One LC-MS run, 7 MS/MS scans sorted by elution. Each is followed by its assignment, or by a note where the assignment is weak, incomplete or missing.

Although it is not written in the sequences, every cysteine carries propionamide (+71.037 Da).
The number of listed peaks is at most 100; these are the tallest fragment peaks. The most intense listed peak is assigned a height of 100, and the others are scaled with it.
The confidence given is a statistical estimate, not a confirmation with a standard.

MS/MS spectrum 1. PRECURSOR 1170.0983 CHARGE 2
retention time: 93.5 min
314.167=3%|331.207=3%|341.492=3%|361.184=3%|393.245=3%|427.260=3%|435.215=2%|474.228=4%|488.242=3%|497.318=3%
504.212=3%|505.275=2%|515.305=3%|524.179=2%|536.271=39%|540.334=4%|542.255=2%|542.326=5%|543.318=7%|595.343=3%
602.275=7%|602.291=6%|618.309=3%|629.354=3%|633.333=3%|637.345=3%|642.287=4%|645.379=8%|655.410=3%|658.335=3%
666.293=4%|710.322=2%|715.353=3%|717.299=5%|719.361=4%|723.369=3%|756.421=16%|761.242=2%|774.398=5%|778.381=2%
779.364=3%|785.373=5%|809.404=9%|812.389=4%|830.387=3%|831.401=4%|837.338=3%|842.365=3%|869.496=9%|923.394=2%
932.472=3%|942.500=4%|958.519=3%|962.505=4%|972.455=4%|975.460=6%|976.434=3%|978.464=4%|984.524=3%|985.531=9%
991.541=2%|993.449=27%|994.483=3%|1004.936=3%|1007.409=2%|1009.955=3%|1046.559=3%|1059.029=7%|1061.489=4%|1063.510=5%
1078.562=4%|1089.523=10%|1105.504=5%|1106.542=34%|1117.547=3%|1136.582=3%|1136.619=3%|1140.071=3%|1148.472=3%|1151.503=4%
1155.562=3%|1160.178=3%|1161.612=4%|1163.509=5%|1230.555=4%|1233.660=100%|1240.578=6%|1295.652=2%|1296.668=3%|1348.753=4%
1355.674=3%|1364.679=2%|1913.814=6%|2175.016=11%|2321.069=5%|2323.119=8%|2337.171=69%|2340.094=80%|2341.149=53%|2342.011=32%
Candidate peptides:
1. DSSALQDLYIPPPPAEPYIPR (0.90)
Matched intensity: 27%
Cleavages seen: 9 of 20
Fragment annotation: 474.23: b5 | 602.28: b6 | 645.38: y5 | 717.30: b7 | 812.39: b8-H2O | 830.39: b8 | 942.50: y8 | 975.46: b9-H2O | 976.43: b9-NH3 | 993.45: b9 | 1089.52: b10-NH3 | 1106.54: b10 | 1136.62: y10 | 1233.66: y11
Likely also present: LVVDLTDIDPDVAYSSVPYEK [z=2] - 536.27: y4 | 809.40: y7 | 869.50: b8 | 984.52: b9

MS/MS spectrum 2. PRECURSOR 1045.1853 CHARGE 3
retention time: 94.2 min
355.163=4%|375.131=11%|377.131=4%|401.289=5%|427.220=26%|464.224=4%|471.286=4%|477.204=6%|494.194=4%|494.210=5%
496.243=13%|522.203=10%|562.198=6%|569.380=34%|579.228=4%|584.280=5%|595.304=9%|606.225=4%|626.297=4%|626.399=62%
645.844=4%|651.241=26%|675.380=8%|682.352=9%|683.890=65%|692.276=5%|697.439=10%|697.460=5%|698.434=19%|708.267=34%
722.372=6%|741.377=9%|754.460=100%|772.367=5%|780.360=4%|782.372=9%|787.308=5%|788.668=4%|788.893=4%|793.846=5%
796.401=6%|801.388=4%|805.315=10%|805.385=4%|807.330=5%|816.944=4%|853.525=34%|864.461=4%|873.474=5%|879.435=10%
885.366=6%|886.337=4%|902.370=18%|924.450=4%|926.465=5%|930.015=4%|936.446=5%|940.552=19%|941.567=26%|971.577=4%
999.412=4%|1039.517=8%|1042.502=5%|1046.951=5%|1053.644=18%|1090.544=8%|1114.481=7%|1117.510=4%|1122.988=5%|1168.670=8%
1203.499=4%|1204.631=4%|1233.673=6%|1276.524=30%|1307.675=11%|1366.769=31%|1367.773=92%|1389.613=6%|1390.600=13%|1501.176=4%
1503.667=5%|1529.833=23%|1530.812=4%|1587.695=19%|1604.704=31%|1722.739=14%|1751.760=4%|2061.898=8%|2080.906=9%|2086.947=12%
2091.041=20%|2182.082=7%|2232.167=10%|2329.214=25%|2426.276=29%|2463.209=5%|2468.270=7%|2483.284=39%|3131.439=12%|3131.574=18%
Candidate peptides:
1. MDQFEGPPPNYINTYPTDLSVGAGPAILR (0.99)
Matched intensity: 60%
Cleavages seen: 21 of 28
Fragment annotation: 375.13: b3 | 401.29: y3 | 427.22: int PTDL | 494.21: a4 | 522.20: b4 | 569.38: y5 | 626.40: y6 | 651.24: b5 | 675.38: y14-NH3 2+ | 682.35: int PPPNYI | 683.89: y14 2+ | 697.44: y7 | 708.27: b6 | 754.46: y8 | 787.31: b7-H2O | 805.32: b7 | 853.53: y9 | 864.46: y17-NH3 2+ | 902.37: b8 | 940.55: y10 | 999.41: b9 | 1039.52: p-NH3 3+ | 1053.64: y11 | 1168.67: y12 | 1204.63: y23-H2O 2+ | 1276.52: b11 | 1366.77: y14 | 1389.61: b12 | 1503.67: b13 | 1529.83: y15 | 1587.70: b14-NH3 | 1604.70: b14 | 2080.91: b18 | 2232.17: y21 | 2329.21: y22 | 2426.28: y23 | 2483.28: y24

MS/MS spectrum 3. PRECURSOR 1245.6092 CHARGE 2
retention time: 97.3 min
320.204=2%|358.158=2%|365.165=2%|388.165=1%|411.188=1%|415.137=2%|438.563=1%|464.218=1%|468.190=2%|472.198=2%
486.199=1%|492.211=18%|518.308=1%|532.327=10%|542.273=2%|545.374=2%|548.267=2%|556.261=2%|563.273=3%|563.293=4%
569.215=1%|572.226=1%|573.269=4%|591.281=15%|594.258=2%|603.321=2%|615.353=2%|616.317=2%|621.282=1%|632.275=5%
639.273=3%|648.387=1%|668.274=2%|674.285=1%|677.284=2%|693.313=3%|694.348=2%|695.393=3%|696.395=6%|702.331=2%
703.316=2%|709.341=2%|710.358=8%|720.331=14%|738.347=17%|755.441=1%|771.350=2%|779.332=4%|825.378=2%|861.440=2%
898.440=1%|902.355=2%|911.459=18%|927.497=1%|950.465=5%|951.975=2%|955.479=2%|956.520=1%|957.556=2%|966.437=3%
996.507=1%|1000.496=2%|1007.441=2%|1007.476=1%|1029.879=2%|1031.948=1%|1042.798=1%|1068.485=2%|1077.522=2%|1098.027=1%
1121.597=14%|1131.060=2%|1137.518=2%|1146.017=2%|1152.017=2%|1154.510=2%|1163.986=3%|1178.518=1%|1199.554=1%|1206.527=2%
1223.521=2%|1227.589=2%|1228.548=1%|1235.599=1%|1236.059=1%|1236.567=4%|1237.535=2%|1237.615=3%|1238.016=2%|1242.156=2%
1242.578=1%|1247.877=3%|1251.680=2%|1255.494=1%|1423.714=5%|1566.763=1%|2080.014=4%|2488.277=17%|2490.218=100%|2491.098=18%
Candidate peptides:
1. NTFEVFPMTSSGAPISEYPFIR (0.90)
Matched intensity: 30%
Cleavages seen: 10 of 21
Fragment annotation: 492.21: b4 | 532.33: y4 | 573.27: b5-H2O | 591.28: b5 | 616.32: y11-H2O 2+ | 695.39: y5 | 720.33: b6-H2O | 738.35: b6 | 911.46: y7 | 950.47: y17 2+ | 966.44: b8 | 1121.60: y9 | 1154.51: b10 | 1223.52: b11-H2O | 1423.71: y13

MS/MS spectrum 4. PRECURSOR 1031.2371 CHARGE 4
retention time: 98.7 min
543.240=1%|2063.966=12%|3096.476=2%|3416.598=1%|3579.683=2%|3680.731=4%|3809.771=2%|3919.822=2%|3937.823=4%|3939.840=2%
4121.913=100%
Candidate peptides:
1. SPQETYDVYCYVDHLDGDVFHLTVPSKFTFEEAAK (0.60)
2. other (0.40)
Fragment annotation: 543.24: b5 | 3416.60: y29 | 3579.68: y30 | 3680.73: y31 | 3809.77: y32 | 3919.82: y33-H2O | 3937.82: y33 | 4121.91: p

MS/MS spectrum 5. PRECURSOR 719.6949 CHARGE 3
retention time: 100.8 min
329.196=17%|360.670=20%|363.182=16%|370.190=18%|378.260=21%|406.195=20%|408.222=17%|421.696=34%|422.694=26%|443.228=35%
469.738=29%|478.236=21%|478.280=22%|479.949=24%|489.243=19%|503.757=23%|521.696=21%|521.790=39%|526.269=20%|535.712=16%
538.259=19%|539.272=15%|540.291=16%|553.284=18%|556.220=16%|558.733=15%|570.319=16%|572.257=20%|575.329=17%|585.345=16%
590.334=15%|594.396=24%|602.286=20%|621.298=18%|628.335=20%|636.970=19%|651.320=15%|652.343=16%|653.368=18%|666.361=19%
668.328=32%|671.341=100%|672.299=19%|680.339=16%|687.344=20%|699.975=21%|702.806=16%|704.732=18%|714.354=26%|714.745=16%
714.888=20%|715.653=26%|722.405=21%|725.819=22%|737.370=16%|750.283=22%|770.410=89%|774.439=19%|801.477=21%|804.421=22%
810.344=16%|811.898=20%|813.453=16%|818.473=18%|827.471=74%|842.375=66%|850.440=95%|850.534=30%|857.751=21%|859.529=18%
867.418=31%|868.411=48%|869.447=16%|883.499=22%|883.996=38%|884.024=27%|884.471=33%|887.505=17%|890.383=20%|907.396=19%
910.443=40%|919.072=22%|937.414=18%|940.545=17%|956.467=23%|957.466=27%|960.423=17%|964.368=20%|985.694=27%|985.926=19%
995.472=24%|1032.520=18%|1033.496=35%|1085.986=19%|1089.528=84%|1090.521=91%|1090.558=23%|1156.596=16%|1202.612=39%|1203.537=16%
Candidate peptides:
1. KAENPQCLLGDFVTEFFK (0.90)
Matched intensity: 21%
Cleavages seen: 8 of 17
Fragment annotation: 421.70: b7 2+ | 443.23: b4 | 478.24: b8 2+ | 526.27: b9-NH3 2+ | 651.32: b6-NH3 | 668.33: b6 | 671.34: y5 | 770.41: y6 | 842.38: b7 | 1032.52: y8 | 1089.53: y9 | 1202.61: y10

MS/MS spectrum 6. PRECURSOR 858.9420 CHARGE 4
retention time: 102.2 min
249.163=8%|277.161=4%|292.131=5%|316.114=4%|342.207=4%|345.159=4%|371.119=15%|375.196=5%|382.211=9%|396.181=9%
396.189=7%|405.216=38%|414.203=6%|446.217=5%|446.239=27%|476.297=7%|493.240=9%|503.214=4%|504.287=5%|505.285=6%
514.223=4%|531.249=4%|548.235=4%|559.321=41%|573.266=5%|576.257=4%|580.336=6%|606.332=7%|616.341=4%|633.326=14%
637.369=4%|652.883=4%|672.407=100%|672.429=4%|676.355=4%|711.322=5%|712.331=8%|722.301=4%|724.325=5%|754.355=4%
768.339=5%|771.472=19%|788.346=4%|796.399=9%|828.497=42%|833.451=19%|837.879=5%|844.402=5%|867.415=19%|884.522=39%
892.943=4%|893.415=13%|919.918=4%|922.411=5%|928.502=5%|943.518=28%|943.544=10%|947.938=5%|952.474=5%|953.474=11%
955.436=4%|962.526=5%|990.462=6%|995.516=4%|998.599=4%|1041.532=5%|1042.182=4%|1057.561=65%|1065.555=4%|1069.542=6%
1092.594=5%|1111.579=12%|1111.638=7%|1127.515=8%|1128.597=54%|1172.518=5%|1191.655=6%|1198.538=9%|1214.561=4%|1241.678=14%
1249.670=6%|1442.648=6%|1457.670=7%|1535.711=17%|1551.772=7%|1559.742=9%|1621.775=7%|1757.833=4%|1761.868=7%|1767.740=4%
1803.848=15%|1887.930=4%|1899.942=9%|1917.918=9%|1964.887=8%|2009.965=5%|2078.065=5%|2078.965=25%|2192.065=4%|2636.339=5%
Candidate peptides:
1. LYQVEYAMEAIGHAGTCLGILANDGVLLAAER (0.99)
Matched intensity: 54%
Cleavages seen: 18 of 31
Fragment annotation: 249.16: a2 | 292.13: int YQ | 345.16: int CLG | 375.20: y3 | 405.22: b3 | 414.20: int LAND | 446.24: y4 | 504.29: b4 | 559.32: y5 | 633.33: b5 | 672.41: y6 | 771.47: y7 | 796.40: b6 | 828.50: y8 | 867.42: b7 | 943.52: y9 | 1057.56: y10 | 1111.58: y11-NH3 | 1127.52: b9 | 1128.60: y11 | 1198.54: b10 | 1241.68: y12 | 1559.74: b14-NH3 | 2078.97: b19 | 2192.07: b20

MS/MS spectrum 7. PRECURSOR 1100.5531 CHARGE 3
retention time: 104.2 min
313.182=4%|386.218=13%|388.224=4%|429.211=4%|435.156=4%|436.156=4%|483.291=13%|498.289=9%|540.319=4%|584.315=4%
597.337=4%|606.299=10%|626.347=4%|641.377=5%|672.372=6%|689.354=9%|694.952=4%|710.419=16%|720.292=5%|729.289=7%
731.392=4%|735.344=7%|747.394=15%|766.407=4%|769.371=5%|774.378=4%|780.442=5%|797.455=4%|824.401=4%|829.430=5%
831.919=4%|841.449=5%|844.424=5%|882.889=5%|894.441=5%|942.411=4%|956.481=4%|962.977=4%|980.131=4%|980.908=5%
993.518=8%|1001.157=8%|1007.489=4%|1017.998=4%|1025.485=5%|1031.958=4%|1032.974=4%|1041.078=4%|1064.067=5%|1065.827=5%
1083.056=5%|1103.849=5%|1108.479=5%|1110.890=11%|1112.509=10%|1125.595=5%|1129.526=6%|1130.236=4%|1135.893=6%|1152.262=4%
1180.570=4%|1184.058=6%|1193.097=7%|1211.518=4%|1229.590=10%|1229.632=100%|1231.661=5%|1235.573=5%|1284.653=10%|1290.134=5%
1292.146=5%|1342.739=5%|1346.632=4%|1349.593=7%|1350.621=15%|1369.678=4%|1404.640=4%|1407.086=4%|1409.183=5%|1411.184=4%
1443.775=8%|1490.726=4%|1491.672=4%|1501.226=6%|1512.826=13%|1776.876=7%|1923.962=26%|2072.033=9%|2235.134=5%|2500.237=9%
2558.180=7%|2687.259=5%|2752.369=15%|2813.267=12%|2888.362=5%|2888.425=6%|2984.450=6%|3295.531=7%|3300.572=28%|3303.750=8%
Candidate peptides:
1. VVNVAGGISFLDAVTSMDFFPGLNLEGYPNR (0.99)
Matched intensity: 33%
Cleavages seen: 15 of 30
Fragment annotation: 313.18: b3 | 386.22: y3 | 435.16: int TSMD | 483.29: b5 | 540.32: b6 | 597.34: b7 | 606.30: y5 | 710.42: b8 | 735.34: y6 | 797.46: b9 | 1229.63: y11 | 1342.74: b14 | 1409.18: y26 2+ | 1443.78: b15 | 1512.83: b16-H2O | 1776.88: b18 | 1923.96: b19 | 2888.36: y27

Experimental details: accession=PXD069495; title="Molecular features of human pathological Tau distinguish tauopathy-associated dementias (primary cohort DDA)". Sample origin: Homo sapiens. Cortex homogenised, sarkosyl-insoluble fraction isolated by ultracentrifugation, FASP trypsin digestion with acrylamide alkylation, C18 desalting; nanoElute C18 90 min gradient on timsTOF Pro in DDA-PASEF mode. Proteins were proteolysed with trypsin. The instrument in this experiment was timsTOF Pro.